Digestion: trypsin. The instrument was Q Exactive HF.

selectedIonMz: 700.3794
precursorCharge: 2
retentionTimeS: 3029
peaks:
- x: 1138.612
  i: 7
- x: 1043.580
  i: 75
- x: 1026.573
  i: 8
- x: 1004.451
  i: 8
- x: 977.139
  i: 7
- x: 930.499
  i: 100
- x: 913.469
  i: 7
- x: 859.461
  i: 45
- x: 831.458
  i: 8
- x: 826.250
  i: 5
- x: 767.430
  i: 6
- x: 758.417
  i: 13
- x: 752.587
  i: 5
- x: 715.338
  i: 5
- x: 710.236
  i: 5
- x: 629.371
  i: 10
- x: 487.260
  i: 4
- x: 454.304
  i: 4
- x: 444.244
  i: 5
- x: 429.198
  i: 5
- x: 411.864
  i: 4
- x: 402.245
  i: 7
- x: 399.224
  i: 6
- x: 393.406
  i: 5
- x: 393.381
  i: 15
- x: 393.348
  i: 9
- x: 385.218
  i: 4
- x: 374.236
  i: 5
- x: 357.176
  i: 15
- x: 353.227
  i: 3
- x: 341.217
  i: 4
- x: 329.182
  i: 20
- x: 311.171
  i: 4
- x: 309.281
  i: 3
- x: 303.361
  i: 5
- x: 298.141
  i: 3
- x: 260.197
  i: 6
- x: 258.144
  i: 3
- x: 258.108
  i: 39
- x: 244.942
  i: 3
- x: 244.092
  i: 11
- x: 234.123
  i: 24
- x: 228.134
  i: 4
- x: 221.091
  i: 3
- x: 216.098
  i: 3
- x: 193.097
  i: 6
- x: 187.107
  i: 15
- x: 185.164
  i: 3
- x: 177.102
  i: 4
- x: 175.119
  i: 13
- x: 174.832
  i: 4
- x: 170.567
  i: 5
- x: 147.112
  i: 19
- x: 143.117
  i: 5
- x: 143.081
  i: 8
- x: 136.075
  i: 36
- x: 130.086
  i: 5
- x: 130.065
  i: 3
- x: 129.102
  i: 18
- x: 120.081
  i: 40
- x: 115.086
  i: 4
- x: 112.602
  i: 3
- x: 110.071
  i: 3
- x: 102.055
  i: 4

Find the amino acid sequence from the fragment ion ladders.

Converting the precursor at m/z 700.3794 (2+) to neutral mass gives 1398.744 Da.

y ladder as read from the C-terminus, with water plus a proton (19.018) as the base:
y1 175.119: +156.101 = R
y3 402.245: +227.126 = a gap that fits A + R, or L/I + N, or Q + V (order open)
y5 629.371: +227.126 = a gap that fits A + R, or L/I + N, or Q + V (order open)
y6 758.417: +129.046 = E
y7 859.461: +101.044 = T
y8 930.499: +71.038 = A
y9 1043.580: +113.081 = L/I
The gap from the last y ion to the whole peptide (MH+) is 356.17, which corresponds to a gap of unknown composition

Take a proton (1.007) as the start and read the b series from the N-terminus:
b2 143.081: +142.074 = a gap consistent with A + A
b3 258.108: +115.027 = D
b4 357.176: +99.068 = V

These singly charged ions give only part of the sequence: [gap 142.074]DVLATE[gap 227.126][gap 227.126]R. L stands for leucine or isoleucine, which have the same mass.

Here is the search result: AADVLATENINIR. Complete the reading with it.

- AA: calculated 142.074, observed 142.074
- NI: calculated 227.127, observed 227.126
- NI: calculated 227.127, observed 227.126
Calculated mass 1398.747 Da; observed 1398.744 Da.

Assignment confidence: 0.99
Peak labels:
  102.055 imm E
  115.086 a2
  143.081 b2
  175.119 y1
  216.098 EN-CO internal
  228.134 NI internal
  244.092 EN internal
  258.108 b3
  329.182 a4
  341.217 INI internal
  357.176 b4
  385.218 y3-NH3
  399.224 ADVL internal
  402.245 y3
  629.371 y5
  758.417 y6
  859.461 y7
  913.469 y8-NH3
  930.499 y8
  1043.580 y9